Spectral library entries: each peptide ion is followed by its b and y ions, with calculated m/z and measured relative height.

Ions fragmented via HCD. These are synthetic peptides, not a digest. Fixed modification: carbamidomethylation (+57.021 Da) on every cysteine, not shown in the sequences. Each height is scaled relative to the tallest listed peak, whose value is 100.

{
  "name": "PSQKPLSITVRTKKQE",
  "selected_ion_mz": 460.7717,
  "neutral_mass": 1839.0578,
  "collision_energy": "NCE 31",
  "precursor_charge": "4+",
  "mzs": [148.06, 185.09, 221.13, 269.65, 276.12, 313.15, 326.19, 369.71, 397.23, 403.24, 404.21, 441.25, 444.77, 467.28, 495.29, 509.98, 522.32, 532.31, 538.30, 551.83, 552.66, 565.01, 581.68, 595.35, 633.36, 651.89, 700.42, 738.41, 764.46, 789.46, 888.53, 989.57, 1189.69],
  "intensities": [17, 11, 2, 13, 11, 10, 11, 3, 2, 3, 10, 16, 3, 25, 27, 14, 13, 5, 2, 19, 3, 5, 92, 94, 3, 27, 100, 3, 19, 2, 2, 6, 3],
  "assignment": ["y1", "b2", "b4 2+", "b5 2+", "y2", "b3", "b6 2+", "b7 2+", "y10 3+", "b11 3+", "y3", "b4", "y7 2+", "y12 3+", "y8 2+", "y13 3+", "b14 3+", "y4", "b5", "y9 2+", "y14 3+", "b15 3+", "y15 3+", "y10 2+", "y5", "y11 2+", "y12 2+", "b7", "y13 2+", "y6", "y7", "y8", "y10"]
}

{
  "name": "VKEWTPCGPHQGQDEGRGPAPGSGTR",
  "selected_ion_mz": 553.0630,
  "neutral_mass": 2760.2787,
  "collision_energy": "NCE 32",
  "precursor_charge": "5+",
  "mzs": [175.12, 210.61, 228.17, 276.17, 287.65, 322.67, 323.17, 333.19, 357.21, 420.22, 451.22, 477.24, 506.77, 528.25, 543.29, 569.60, 571.29, 574.29, 596.78, 601.95, 620.96, 628.80, 644.34, 645.33, 660.81, 673.97, 674.30, 692.83, 706.66, 721.34, 730.00, 740.34, 742.38, 753.35, 781.36, 785.37, 799.41, 802.36, 810.37, 810.86, 845.38, 853.90, 901.42, 930.94, 958.45, 1010.95],
  "intensities": [9, 6, 23, 5, 72, 6, 1, 22, 18, 38, 1, 100, 24, 2, 6, 9, 19, 30, 2, 5, 11, 20, 13, 5, 3, 14, 38, 3, 51, 28, 36, 3, 2, 3, 3, 7, 3, 2, 2, 5, 2, 4, 1, 6, 4, 1],
  "assignment": ["y1", "y4 2+", "b2", "y2", "y6 2+", "b5 2+", "y7 2+", "y3", "b3", "y4", "b7 2+", "y5", "y11 2+", "b9 2+", "b4", "y17 3+", "y12 2+", "y6", "b10 2+", "y18 3+", "y19 3+", "y13 2+", "b5", "y7", "b11 2+", "b18 3+", "y20 3+", "y14 2+", "y21 3+", "y15 2+", "b20 3+", "y22 3+", "y8", "b13 2+", "b22 3+", "y16 2+", "y9", "y23 3+", "b23 3+", "b14 2+", "y24 3+", "y17 2+", "b7", "y19 2+", "b8", "y20 2+"]
}

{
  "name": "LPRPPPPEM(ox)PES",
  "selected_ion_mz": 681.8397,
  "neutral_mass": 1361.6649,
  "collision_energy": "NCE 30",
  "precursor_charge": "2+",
  "mzs": [235.09, 329.71, 332.15, 367.25, 442.75, 479.18, 516.27, 561.35, 564.80, 625.30, 629.32, 658.40, 705.28, 802.33, 884.50, 996.43, 1031.53],
  "intensities": [3, 3, 100, 18, 12, 6, 33, 3, 3, 9, 12, 8, 5, 6, 27, 7, 78],
  "assignment": ["y2", "b6 2+", "y3", "b3", "b8 2+", "y4", "b9 2+", "b5", "b10 2+", "y11 2+", "b11 2+", "b6", "y6", "y7", "b8", "y9", "b9"]
}

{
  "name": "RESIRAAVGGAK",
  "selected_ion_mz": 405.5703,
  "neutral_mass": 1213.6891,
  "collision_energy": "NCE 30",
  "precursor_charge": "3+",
  "mzs": [147.11, 218.15, 275.17, 286.15, 321.69, 332.19, 357.21, 373.18, 392.72, 431.26, 442.26, 465.28, 470.77, 499.28, 502.30, 529.80, 534.80, 573.34],
  "intensities": [54, 7, 2, 2, 11, 9, 2, 4, 9, 7, 7, 4, 17, 100, 2, 4, 80, 7],
  "assignment": ["y1", "y2", "y3", "b2", "b5 2+", "y4", "b6 2+", "b3", "b7 2+", "y5", "b8 2+", "y10 2+", "b9 2+", "b10 2+", "y6", "y11 2+", "b11 2+", "y7"]
}

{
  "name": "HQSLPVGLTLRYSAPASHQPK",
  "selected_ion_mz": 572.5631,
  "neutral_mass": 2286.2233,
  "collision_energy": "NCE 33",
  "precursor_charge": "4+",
  "mzs": [147.11, 233.62, 244.17, 255.15, 266.12, 282.15, 353.16, 372.22, 382.71, 418.22, 466.24, 509.28, 543.27, 596.32, 608.00, 621.32, 662.36, 667.35, 677.86, 683.39, 714.38, 717.40, 719.38, 726.90, 728.39, 762.42, 764.40, 784.93, 813.44, 832.47, 835.44, 846.47, 862.98, 911.50, 933.52],
  "intensities": [20, 5, 31, 4, 33, 25, 22, 5, 38, 4, 100, 9, 4, 21, 8, 5, 12, 20, 13, 4, 4, 7, 23, 13, 27, 25, 24, 6, 69, 6, 3, 5, 11, 14, 3],
  "assignment": ["y1", "b4 2+", "y2", "y4 2+", "b2", "b5 2+", "b3", "y3", "y7 2+", "y8 2+", "b4", "y4", "y10 2+", "y5", "y17 3+", "y11 2+", "b6", "y6", "y12 2+", "b12 2+", "b20 3+", "y20 3+", "b7", "b13 2+", "y13 2+", "b14 2+", "y7", "y14 2+", "y15 2+", "b8", "y8", "b16 2+", "y16 2+", "y17 2+", "b9"]
}